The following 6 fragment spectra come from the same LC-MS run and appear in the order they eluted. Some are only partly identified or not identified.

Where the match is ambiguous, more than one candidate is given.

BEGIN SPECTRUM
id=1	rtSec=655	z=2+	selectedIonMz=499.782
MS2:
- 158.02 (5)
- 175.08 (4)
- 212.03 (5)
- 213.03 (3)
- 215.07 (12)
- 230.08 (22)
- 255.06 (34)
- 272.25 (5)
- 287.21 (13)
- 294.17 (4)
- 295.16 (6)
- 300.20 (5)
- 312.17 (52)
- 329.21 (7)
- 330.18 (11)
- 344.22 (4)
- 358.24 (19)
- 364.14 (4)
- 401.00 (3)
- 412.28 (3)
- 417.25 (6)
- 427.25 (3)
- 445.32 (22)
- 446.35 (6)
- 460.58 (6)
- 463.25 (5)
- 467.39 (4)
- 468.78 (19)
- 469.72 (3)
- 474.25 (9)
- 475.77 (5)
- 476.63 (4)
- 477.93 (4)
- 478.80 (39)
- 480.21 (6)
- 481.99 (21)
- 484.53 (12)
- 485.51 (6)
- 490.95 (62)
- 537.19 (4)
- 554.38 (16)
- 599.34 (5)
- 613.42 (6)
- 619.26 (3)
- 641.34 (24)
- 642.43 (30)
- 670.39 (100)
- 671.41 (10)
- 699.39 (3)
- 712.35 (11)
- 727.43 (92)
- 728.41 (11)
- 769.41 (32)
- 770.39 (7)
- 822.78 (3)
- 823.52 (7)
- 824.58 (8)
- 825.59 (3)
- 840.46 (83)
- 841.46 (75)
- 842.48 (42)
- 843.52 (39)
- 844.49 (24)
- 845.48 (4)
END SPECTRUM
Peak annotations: 175.08 (y1+ +R); 272.25 (y2+ +P); 329.21 (y3+ +G); 554.38 (y6+ +GPA); 641.34 (y7+ +S); 712.35 (y8+ +A); 287.21 (b1+ +(tmt)-G); 358.24 (b2+ +A); 445.32 (b3+ +S); 599.34 (b5+ +GP); 670.39 (b6+ +A); 727.43 (b7+ +G); 824.58 (b8+ +P); 158.02 (y1-NH3+); 480.21 (y5-NH3+); 427.25 (b3-H2O+); 330.18 (a2+); 417.25 (a3+); 474.25 (a4+); 699.39 (a7+); 312.17 (y3-NH3+ or y7-H2O++); 490.95 (p-H2O++); 446.35 (b3+ 13C); 671.41 (b6+ 13C); 728.41 (b7+ 13C); 825.59 (b8+ 13C)
Sequence: (tmt)-GASGPAGPR
Reliability: 99%
Could also be: n/a
Elemental formula: C39[13C]4H72N13[15N]O13 | Theoretical neutral mass: 997.5508 Da | Share of listed intensity explained: 46%

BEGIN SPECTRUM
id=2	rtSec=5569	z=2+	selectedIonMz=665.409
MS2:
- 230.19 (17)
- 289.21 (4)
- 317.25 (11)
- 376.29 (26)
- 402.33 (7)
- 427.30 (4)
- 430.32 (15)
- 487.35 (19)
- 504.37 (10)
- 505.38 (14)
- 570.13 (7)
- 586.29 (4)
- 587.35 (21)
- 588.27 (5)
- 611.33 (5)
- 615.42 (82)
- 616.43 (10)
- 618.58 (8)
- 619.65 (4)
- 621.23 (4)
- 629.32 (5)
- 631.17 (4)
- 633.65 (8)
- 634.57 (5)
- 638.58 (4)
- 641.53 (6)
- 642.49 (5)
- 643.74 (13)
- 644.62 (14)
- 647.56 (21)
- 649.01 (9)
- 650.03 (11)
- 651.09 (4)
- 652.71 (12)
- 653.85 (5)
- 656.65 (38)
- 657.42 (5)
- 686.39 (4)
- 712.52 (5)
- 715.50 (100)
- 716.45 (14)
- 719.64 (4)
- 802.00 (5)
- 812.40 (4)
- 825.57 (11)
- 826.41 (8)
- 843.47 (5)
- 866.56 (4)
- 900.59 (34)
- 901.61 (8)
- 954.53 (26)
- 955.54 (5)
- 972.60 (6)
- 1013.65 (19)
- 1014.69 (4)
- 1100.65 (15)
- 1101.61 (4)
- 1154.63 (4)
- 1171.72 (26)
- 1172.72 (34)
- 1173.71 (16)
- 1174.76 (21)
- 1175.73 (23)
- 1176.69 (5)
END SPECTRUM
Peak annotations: 376.29 (y1+ +K(tmt)); 505.38 (y2+ +E); 618.58 (y3+ +L); 715.50 (y4+ +P); 843.47 (y5+ +Q); 900.59 (y6+ +G); 1013.65 (y7+ +L); 317.25 (b1+ +(tmt)-S); 430.32 (b2+ +L); 487.35 (b3+ +G); 615.42 (b4+ +Q); 712.52 (b5+ +P); 825.57 (b6+ +L); 954.53 (b7+ +E); 289.21 (a1+); 402.33 (a2+); 656.65 (p-H2O++); 616.43 (b4+ 13C); 619.65 (y3+ 13C); 716.45 (y4+ 13C); 901.61 (y6+ 13C); 955.54 (b7+ 13C); 1014.69 (y7+ 13C)
Sequence: (tmt)-SLGQPLEK(tmt)
Reliability: 99%
Could also be: n/a
Elemental formula: C54[13C]8H106N12[15N]2O17 | Theoretical neutral mass: 1328.8069 Da | Share of listed intensity explained: 55%

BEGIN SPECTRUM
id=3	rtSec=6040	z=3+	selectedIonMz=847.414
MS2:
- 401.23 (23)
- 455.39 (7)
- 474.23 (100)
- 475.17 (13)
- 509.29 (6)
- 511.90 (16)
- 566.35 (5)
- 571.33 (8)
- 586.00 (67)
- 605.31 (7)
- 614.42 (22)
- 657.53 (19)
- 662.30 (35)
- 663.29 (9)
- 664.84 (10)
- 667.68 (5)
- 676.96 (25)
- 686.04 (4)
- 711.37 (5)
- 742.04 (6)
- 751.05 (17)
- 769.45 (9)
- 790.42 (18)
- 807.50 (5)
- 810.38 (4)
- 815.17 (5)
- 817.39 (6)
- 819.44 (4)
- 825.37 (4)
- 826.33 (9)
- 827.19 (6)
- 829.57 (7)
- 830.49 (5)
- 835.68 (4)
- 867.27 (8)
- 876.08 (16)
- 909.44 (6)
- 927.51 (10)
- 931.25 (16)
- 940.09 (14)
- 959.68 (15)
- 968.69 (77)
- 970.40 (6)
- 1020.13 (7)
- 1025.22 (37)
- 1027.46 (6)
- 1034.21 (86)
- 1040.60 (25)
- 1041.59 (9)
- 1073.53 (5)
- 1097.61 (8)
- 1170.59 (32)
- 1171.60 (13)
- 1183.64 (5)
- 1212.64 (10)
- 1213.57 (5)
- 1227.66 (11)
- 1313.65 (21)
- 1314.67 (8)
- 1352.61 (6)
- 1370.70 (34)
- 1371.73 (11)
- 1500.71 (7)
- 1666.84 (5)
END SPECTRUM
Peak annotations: 474.23 (y4+); 605.31 (y5+ +M); 662.30 (y6+ +G); 790.42 (y7+ +Q); 1073.53 (y10+ +P(ox)GL); 1170.59 (y11+ +P); 586.00 (y11++); 1227.66 (y12+ +G); 614.42 (y12++); 664.84 (y13++ +T); 1500.71 (y15+ +GD); 751.05 (y15++); 807.50 (y16++ +I); 401.23 (b2+ +(tmt)-GN); 571.33 (b4+ +P(ox)G); 769.45 (b6+ +PT); 826.33 (b7+ +G); 927.51 (b8+ +T); 1040.60 (b9+ +I); 1097.61 (b10+ +G); 1212.64 (b11+ +D); 1313.65 (b12+ +T); 657.53 (b12++); 1370.70 (b13+ +G); 686.04 (b13++); 819.44 (b16++ +PP(ox)G); 876.08 (b17++ +L); 940.09 (b18++ +Q); 968.69 (b19++ +G); 1034.21 (b20++ +M); 1183.64 (b23++ +P(ox)GE); 742.04 (y15-H2O++); 909.44 (b8-H2O+); 1352.61 (b13-H2O+); 676.96 (b13-H2O++); 810.38 (b16-H2O++); 931.25 (b18-H2O++); 959.68 (b19-H2O++); 1025.22 (b20-H2O++); 475.17 (y4+ 13C); 663.29 (y6+ 13C); 827.19 (b7+ 13C); 1041.59 (b9+ 13C); 1171.60 (y11+ 13C); 1213.57 (b11+ 13C); 1314.67 (b12+ 13C); 1371.73 (b13+ 13C)
Sequence: (tmt)-GNP(ox)GPTGTIGDTGPP(ox)GLQGMP(ox)GER
Reliability: 70%
Could also be: n/a

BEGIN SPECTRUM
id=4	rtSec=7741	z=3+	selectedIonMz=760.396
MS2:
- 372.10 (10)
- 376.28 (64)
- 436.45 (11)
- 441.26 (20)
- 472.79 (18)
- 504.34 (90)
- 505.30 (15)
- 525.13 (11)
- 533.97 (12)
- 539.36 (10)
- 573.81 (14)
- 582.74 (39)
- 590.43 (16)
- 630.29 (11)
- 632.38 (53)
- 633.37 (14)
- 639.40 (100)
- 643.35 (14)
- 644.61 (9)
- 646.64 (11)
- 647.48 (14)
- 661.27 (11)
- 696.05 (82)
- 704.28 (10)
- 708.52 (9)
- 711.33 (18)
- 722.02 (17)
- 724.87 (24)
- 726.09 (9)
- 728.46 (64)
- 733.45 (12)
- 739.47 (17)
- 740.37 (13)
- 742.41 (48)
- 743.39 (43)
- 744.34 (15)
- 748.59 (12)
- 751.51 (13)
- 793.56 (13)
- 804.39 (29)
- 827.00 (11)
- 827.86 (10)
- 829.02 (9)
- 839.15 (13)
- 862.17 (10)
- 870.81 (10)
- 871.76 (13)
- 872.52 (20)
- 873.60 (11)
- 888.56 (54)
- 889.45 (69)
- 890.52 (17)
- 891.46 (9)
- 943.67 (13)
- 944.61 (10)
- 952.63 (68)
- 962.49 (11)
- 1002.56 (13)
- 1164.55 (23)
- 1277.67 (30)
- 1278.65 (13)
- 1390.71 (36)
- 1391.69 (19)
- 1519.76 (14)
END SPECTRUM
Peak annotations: none
Sequence: none found

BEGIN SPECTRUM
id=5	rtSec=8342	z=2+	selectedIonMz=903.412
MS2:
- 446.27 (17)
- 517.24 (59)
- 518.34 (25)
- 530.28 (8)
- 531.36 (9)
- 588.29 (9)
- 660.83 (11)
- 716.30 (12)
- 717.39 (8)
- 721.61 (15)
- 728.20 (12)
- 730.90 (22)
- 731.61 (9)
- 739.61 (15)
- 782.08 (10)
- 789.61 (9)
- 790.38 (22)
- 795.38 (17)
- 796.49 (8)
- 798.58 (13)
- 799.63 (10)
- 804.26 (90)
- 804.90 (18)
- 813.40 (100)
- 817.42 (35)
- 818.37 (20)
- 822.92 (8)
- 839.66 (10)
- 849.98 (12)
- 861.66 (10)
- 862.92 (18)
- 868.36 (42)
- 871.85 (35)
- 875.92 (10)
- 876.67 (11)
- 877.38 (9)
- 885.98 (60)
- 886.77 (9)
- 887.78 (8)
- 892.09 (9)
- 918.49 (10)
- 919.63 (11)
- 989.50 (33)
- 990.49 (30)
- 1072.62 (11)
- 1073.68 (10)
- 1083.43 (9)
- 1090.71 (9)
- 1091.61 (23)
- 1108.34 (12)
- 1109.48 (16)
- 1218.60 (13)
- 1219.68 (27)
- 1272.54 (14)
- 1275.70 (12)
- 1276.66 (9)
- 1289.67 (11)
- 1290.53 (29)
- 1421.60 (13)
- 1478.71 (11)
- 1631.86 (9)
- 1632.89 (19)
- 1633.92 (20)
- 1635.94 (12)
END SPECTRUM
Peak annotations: 588.29 (y5+); 716.30 (y6+ +Q); 817.42 (y7+ +T); 1289.67 (y11+); 446.27 (b2+ +(tmt)-SE); 517.24 (b3+ +A); 728.20 (b5+ +PN); 918.49 (b6+ +W(kyn)); 989.50 (b7+ +A); 1090.71 (b8+ +T); 1218.60 (b9+ +Q); 1272.54 (y11-NH3+); 1072.62 (b8-H2O+); 518.34 (b3+ 13C); 818.37 (y7+ 13C)
Sequence: (tmt)-SEAPNW(kyn)ATQDSGFY
Reliability: 90%
Could also be: n/a
Elemental formula: C77[13C]4H113N18[15N]O28 | Theoretical neutral mass: 1804.8107 Da | Share of listed intensity explained: 24%

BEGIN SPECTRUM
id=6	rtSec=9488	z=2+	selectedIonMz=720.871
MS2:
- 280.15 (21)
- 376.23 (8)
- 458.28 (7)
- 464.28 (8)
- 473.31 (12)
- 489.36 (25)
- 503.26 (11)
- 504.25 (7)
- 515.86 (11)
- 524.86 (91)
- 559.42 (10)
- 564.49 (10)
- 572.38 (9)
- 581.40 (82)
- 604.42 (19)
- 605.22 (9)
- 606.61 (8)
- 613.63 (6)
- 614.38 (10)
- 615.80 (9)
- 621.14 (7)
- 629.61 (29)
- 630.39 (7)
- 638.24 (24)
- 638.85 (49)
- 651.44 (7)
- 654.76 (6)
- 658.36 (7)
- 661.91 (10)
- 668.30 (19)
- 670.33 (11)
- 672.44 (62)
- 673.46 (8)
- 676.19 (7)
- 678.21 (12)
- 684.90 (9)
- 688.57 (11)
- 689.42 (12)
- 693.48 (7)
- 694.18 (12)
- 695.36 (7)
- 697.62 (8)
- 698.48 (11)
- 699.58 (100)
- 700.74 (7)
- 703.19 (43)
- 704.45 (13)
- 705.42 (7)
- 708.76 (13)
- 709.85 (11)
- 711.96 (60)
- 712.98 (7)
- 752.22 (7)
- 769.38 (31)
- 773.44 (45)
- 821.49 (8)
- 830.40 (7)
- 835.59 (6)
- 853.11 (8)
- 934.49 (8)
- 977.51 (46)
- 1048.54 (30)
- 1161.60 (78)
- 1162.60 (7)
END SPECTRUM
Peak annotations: 280.15 (y2+ +NF); 464.28 (y4+ +AL); 668.30 (y6+ +GM(ox)); 769.38 (y7+ +T); 458.28 (b3+ +(tmt)-GGN); 559.42 (b4+ +T); 672.44 (b5+ +L); 773.44 (b6+ +T); 830.40 (b7+ +G); 977.51 (b8+ +M(ox)); 1048.54 (b9+ +A); 1161.60 (b10+ +L); 376.23 (y3-NH3+); 711.96 (p-H2O++); 673.46 (b5+ 13C); 1162.60 (b10+ 13C)
Sequence: (tmt)-GGNTLTGM(ox)ALNF
Reliability: 99%
Could also be: n/a
Elemental formula: C59[13C]4H102N15[15N]O20S | Theoretical neutral mass: 1439.7282 Da | Share of listed intensity explained: 35%

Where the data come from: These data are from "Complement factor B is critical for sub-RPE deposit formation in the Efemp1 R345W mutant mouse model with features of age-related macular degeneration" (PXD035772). Origin (species): Mus musculus. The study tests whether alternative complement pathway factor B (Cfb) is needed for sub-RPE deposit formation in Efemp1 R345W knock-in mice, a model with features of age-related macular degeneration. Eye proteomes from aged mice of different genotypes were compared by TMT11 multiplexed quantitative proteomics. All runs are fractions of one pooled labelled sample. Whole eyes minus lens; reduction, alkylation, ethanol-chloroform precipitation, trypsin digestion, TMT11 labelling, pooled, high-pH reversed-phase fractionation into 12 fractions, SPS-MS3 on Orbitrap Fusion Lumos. Proteins were proteolysed with trypsin. These are CID spectra acquired on Orbitrap Fusion Lumos. Expect fragment mass errors of up to 0.5 m/z.